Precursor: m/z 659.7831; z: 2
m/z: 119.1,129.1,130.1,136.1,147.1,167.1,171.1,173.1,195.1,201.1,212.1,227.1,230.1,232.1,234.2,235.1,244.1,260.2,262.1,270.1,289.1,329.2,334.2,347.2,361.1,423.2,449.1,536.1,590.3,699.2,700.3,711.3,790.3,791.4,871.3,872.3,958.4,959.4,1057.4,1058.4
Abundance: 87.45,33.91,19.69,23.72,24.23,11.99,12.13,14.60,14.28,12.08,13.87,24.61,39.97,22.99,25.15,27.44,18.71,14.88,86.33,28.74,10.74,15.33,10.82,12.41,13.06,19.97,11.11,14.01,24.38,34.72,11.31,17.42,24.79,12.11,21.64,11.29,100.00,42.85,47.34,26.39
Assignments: {"y1 +K": 147.1, "y2 +I": 260.2, "y3 +Y": 423.2, "y5 +C[Carbamidomethyl]Q": 711.3, "y6 +C[Carbamidomethyl]": 871.3, "y7 +S": 958.4, "y8 +V": 1057.4, "b2 +TC[Carbamidomethyl]": 262.1, "b3 +V": 361.1, "y1-H2O": 129.1, "b2-H2O": 244.1, "b5-H2O": 590.3, "a2": 234.2, "immonium Y": 136.1, "y6 iso1": 872.3, "y7 iso1": 959.4, "y8 iso1": 1058.4}
Matches: {"TC[Carbamidomethyl]VSC[Carbamidomethyl]C[Carbamidomethyl]QYIK": "99%"}
PTMs: carbamidomethylation on C2, carbamidomethylation on C5 and carbamidomethylation on C6
Formula: C53H87N15O18S3
Monoisotopic mass: 1317.5516 Da
Order not shown by the fragments: T1-C2, C6-Q7

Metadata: Material from Plasmodium berghei anka was analysed. The sample: strain: ANKA. Fragments were measured at unit resolution, so match them within 0.5 m/z.